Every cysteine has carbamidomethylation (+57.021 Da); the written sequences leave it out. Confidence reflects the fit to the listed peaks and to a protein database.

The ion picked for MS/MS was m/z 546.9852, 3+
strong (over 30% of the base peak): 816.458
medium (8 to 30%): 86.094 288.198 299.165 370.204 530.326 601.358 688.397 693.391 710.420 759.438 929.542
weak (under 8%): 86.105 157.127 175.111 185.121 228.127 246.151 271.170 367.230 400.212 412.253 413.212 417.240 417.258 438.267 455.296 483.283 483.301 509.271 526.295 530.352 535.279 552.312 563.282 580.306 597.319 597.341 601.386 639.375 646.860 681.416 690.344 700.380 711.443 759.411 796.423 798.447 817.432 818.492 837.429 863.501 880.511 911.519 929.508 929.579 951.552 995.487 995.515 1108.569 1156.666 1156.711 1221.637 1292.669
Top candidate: ALNALNLLGASALELR - low; or ALNALNIIGASALELR - low
The I/L forms fit the peaks equally well.
Observed mass: 1637.934 Da
Peak labels (first sequence): immonium L/I at 86.094; a2 at 157.127; a3 at 271.170; y2 at 288.198; b3 at 299.165; b4 at 370.204; y3-17 at 400.212; int(LNAL) at 412.253; int(NALN) at 413.212; y3 at 417.240; a5 at 455.296; b5 at 483.301; y4 at 530.326; b6-17 at 580.306; b6 at 597.341; y5 at 601.358; y6 at 688.397; b7-17 at 693.391; b7 at 710.420; y7 at 759.438; y8-18 at 798.447; y8 at 816.458; b9-17 at 863.501; b9 at 880.511; y9-18 at 911.519; y9 at 929.542; b10 at 951.552; y11 at 1156.666

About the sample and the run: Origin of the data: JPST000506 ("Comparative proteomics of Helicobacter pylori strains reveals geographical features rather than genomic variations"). Sample details: organism: Helicobacter pylori. The protease here was trypsin.